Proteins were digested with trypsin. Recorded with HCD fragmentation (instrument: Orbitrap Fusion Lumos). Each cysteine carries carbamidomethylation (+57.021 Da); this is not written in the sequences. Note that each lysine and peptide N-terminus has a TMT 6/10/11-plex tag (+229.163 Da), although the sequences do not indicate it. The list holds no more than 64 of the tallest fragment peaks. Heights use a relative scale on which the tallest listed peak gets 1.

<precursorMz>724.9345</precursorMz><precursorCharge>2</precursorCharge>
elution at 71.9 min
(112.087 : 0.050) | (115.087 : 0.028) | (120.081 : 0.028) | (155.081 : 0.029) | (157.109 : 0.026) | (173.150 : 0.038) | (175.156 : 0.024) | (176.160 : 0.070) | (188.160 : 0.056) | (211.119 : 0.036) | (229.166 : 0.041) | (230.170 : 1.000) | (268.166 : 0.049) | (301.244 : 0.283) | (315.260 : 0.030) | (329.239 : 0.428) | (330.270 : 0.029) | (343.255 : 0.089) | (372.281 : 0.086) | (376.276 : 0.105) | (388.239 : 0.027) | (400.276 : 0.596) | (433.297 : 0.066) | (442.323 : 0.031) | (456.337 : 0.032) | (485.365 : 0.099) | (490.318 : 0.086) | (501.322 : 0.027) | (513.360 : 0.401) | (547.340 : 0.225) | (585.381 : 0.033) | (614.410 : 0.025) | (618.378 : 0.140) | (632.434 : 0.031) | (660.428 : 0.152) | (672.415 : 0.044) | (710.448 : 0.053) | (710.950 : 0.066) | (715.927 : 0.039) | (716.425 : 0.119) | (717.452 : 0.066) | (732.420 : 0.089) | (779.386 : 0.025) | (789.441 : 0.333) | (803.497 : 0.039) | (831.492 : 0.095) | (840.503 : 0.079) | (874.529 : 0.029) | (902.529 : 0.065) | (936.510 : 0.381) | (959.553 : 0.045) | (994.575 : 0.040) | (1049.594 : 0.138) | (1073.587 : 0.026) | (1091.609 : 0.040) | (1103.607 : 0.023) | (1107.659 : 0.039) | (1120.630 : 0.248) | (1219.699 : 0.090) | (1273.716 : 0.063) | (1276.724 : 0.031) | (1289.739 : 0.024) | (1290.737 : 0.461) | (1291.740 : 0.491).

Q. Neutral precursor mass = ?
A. 1447.854 Da = 2 × (m/z − 1.00728).

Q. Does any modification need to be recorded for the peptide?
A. No, none.

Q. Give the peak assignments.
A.
| m/z | ion |
|---|---|
| 120.08 | F immonium |
| 230.17 | intact tag |
| 301.24 | a1+ |
| 329.24 | b1+ |
| 372.28 | a2+ |
| 376.28 | y1+ |
| 400.28 | b2+ |
| 433.30 | y2+ |
| 485.37 | a3+ |
| 490.32 | y3+ |
| 513.36 | b3+ |
| 547.34 | y4+ |
| 618.38 | y5+ |
| 632.43 | a4+ |
| 660.43 | b4+ |
| 715.93 | p-H2O++ |
| 716.43 | p-NH3++ |
| 717.45 | b5+ |
| 732.42 | y6+ |
| 789.44 | y7+ |
| 803.50 | a6+ |
| 831.49 | b6+ |
| 874.53 | a7+ |
| 902.53 | b7+ |
| 936.51 | y8+ |
| 959.55 | b8+ |
| 1049.59 | y9+ |
| 1073.59 | b10+ |
| 1103.61 | y10-NH3+ |
| 1120.63 | y10+ |

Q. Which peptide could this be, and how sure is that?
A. VAIFGNAGGGK - 0.99